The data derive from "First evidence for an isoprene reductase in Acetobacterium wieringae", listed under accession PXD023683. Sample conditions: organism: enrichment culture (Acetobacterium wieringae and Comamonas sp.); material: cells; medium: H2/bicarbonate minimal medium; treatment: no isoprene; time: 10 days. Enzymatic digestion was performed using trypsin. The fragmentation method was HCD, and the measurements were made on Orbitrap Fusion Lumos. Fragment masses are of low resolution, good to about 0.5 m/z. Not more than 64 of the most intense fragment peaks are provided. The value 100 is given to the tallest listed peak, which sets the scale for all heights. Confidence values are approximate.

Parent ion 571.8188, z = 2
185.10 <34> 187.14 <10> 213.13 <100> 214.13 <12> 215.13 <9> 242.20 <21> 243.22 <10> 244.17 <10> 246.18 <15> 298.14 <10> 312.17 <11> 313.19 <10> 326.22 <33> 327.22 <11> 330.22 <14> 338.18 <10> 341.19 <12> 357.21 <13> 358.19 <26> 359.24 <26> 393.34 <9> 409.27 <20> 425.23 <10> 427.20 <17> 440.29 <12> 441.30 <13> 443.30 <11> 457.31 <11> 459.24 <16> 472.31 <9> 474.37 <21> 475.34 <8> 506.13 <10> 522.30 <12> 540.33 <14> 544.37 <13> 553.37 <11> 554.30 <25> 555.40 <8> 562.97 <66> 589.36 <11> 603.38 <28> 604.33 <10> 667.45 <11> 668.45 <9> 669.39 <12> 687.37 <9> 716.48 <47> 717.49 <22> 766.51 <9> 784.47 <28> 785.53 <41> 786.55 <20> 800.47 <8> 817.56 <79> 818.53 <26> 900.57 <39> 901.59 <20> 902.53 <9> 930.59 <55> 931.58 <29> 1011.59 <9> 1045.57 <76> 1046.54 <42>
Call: PDLTIEDLVK
Confidence in the match: 0.99
Modifications: none
Elemental formula: C51H87N11O18
Matched intensity: 62%
Cleavages seen: 8 of 9
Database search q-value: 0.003
Observed mass: 1141.623 Da
Cleavage: one end was not made by the enzyme
Stretches of unproven order: V9-K10
Fragment matches: 246.18 = y2+; 359.24 = y3+; 474.37 = y4+; 603.38 = y5+; 716.48 = y6+; 817.56 = y7+; 930.59 = y8+; 1045.57 = y9+; 213.13 = b2+; 326.22 = b3+; 427.20 = b4+; 540.33 = b5+; 669.39 = b6+; 784.47 = b7+; 457.31 = y4-NH3+; 800.47 = y7-NH3+; 409.27 = b4-H2O+; 522.30 = b5-H2O+; 185.10 = a2+; 298.14 = a3+; 562.97 = prec-H2O++; 475.34 = y4+ iso1; 604.33 = y5+ iso1; 717.49 = y6+ iso1; 818.53 = y7+ iso1; 931.58 = y8+ iso1; 1046.54 = y9+ iso1